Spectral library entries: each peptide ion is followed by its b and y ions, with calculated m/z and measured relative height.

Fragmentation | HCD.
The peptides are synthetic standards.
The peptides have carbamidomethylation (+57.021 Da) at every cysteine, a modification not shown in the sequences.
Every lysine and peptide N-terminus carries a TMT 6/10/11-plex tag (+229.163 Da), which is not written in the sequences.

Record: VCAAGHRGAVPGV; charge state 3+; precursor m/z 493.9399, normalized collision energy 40
* 118.086;90 <y1>
* 175.108;50 <y2>
* 272.160;519 <y3>
* 329.239;140 <b1>
* 413.216;50 <b6^2>
* 489.269;140 <b2>
* 491.266;180 <b7^2>
* 519.777;260 <b8^2>
* 555.295;999 <b9^2>
* 560.306;110 <b3>
* 604.830;260 <b10^2>
* 631.344;90 <b4>
* 653.356;40 <b11^2>
* 655.389;10 <y7>
* 681.867;90 <b12^2>
* 688.365;150 <b5>
* 825.424;60 <b6>
* 849.469;20 <y9>
* 920.506;10 <y10>
* 1109.584;10 <b9>

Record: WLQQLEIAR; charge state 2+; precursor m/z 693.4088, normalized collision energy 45
* 175.119;999 <y1>
* 246.156;170 <y2>
* 359.240;320 <y3>
* 416.250;649 <b1>
* 488.283;110 <y4>
* 529.334;589 <b2>
* 601.367;110 <y5>
* 657.392;689 <b3>
* 729.425;90 <y6>
* 785.451;559 <b4>
* 857.484;110 <y7>
* 898.535;160 <b5>
* 970.568;180 <y8>
* 1027.577;150 <b6>

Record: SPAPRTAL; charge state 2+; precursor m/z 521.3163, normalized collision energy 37
* 132.102;140 <y1>
* 203.139;180 <y2>
* 304.187;40 <y3>
* 317.202;909 <b1>
* 363.219;30 <y7^2>
* 369.727;559 <b5^2>
* 414.255;20 <b2>
* 420.250;140 <b6^2>
* 455.769;210 <b7^2>
* 460.288;10 <y4>
* 485.292;999 <b3>
* 557.341;110 <y5>
* 582.345;20 <b4>
* 628.378;30 <y6>
* 725.430;490 <y7>

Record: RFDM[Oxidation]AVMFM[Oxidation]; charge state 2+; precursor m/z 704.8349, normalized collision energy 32
* 166.053;779 <y1>
* 313.122;729 <y2>
* 386.271;40 <b1>
* 398.205;90 <b4^2>
* 433.723;270 <b5^2>
* 444.162;170 <y3>
* 483.257;719 <b6^2>
* 548.778;999 <b7^2>
* 622.312;519 <b8^2>
* 648.367;539 <b3>
* 795.402;60 <b4>
* 866.439;140 <b5>
* 965.508;569 <b6>
* 1096.548;649 <b7>
* 1243.616;110 <b8>

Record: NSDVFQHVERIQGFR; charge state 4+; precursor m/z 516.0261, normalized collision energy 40
* 175.119;170 <y1>
* 322.187;10 <y2>
* 344.213;70 <b1>
* 379.209;60 <y3>
* 381.212;60 <y9^3>
* 388.730;70 <y6^2>
* 431.245;110 <b2>
* 453.251;110 <y7^2>
* 502.785;250 <y8^2>
* 507.267;70 <y4>
* 546.272;999 <b3>
* 571.315;280 <y9^2>
* 620.352;70 <y5>
* 635.344;110 <y10^2>
* 645.341;310 <b4>
* 708.878;90 <y11^2>
* 758.413;20 <y12^2>
* 776.453;10 <y6>
* 792.409;100 <b5>
* 870.455;10 <b13^2>
* 905.495;10 <y7>
* 920.468;50 <b6>